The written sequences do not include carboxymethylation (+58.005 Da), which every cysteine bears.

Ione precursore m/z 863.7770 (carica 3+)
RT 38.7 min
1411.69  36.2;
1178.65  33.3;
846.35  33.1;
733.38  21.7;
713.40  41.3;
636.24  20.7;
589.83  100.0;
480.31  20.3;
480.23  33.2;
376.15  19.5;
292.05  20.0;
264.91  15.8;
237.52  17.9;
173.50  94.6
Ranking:
- KPGTAPAKDEEEASPPSALPPGLSSR	60%
Fragment assignments: y12++ = 589.83; y7 = 713.40; b14 = 1411.69; y12 = 1178.65; y15++ = 733.38

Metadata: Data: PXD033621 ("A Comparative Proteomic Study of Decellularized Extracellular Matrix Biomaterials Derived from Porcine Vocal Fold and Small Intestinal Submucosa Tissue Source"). The sample material stems from Sus scrofa. Recorded for this sample: material: vocal fold; treatment: native (not decellularized). The enzyme used for digestion was trypsin. The mass spectrometer used for acquisition was Orbitrap Fusion.